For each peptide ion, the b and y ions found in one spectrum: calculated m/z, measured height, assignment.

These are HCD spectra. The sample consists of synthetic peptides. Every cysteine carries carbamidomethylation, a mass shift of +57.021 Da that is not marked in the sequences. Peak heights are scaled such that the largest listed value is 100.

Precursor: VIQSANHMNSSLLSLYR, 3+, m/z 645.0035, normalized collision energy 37
175.119	44	y_1
213.160	35	b_2
338.182	15	y_2
341.218	4	b_3
451.266	20	y_3
538.298	78	y_4
651.382	60	y_5
660.840	25	y_11 2+
717.862	6	y_12 2+
753.380	7	y_13 2+
764.466	22	y_6
796.896	24	y_14 2+
851.499	30	y_7
860.925	3	y_15 2+
938.531	46	y_8
1052.573	100	y_9
1183.614	94	y_10
1320.673	19	y_11
1434.716	3	y_12
1505.753	3	y_13

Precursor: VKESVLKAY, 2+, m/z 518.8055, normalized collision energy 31
182.081	28	y_1
228.171	53	b_2
253.118	31	y_2
357.213	27	b_3
381.213	32	y_3
392.750	4	b_7 2+
428.269	24	b_8 2+
444.245	5	b_4
469.271	97	y_8 2+
494.297	19	y_4
543.314	11	b_5
593.366	8	y_5
656.398	17	b_6
680.398	35	y_6
784.493	15	b_7
809.440	100	y_7
855.530	7	b_8
937.535	10	y_8

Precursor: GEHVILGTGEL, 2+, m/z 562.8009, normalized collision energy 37
132.102	53	y_1
187.071	39	b_2
261.145	2	y_2
318.166	2	y_3
324.130	86	b_3
423.199	100	b_4
536.283	57	b_5
649.367	27	b_6
706.388	14	b_7
807.436	6	b_8
864.457	9	b_9
993.500	5	b_10

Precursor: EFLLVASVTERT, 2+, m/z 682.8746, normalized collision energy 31
120.066	6	y_1
276.167	5	y_2
277.118	48	b_2
390.202	45	b_3
405.209	3	y_3
503.286	14	b_4
506.257	14	y_4
602.355	4	b_5
605.325	11	y_5
692.357	39	y_6
763.394	100	y_7
862.463	78	y_8
975.547	35	y_9
1088.631	13	y_10

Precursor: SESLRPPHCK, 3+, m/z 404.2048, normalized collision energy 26
147.113	2	y_1
217.082	14	b_2
307.143	11	y_2
397.708	3	y_6 2+
444.202	2	y_3
454.250	7	y_7 2+
497.766	100	y_8 2+
541.255	1	y_4
562.287	12	y_9 2+
638.308	8	y_5

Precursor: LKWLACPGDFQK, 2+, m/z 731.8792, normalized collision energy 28
147.113	10	y_1
242.186	67	b_2
275.171	6	y_2
422.240	21	y_3
428.266	49	b_3
537.267	2	y_4
541.350	21	b_4
594.288	4	y_5
611.290	13	y_10 2+
612.387	17	b_5
658.826	2	b_11 2+
675.337	37	y_11 2+
691.341	83	y_6
772.417	22	b_6
851.372	52	y_7
922.409	86	y_8
1035.493	58	y_9
1041.519	9	b_9
1188.587	4	b_10
1221.572	100	y_10
1316.646	6	b_11

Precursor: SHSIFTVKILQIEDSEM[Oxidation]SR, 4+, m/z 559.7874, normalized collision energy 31
175.119	6	y_1
225.098	32	b_2
262.151	15	y_2
312.130	10	b_3
313.134	9	y_5 2+
370.648	3	y_6 2+
409.186	20	y_3
425.214	12	b_4
507.293	31	b_9 2+
538.229	19	y_4
563.835	34	b_10 2+
572.283	11	b_5
625.261	36	y_5
627.864	43	b_11 2+
673.330	12	b_6
684.406	14	b_12 2+
740.288	100	y_6
772.399	26	b_7
782.406	3	y_13 2+
869.331	28	y_7
900.494	4	b_8
982.415	6	y_8
1013.578	2	b_9

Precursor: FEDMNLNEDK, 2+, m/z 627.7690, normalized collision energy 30
147.113	14	y_1
262.140	10	y_2
277.118	42	b_2
391.182	7	y_3
392.145	32	b_3
505.225	23	y_4
618.309	21	y_5
732.352	28	y_6
863.393	26	y_7
978.420	100	y_8
1107.462	30	y_9

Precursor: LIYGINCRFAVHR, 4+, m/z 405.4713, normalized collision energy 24
175.119	4	y_1
227.175	7	b_2
312.178	2	y_2
391.542	2	y_9 3+
410.549	1	y_10 3+
411.246	2	y_3
464.903	23	y_11 3+
473.245	6	y_7 2+
482.283	1	y_4
530.267	34	y_8 2+
586.809	23	y_9 2+
615.320	100	y_10 2+
696.851	12	y_11 2+

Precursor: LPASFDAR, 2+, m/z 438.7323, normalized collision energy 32
175.119	7	y_1
211.144	12	b_2
246.156	93	y_2
282.181	3	b_3
361.183	6	y_3
382.190	76	y_7 2+
508.251	11	y_4
595.283	72	y_5
631.309	2	b_6
666.321	100	y_6
763.373	38	y_7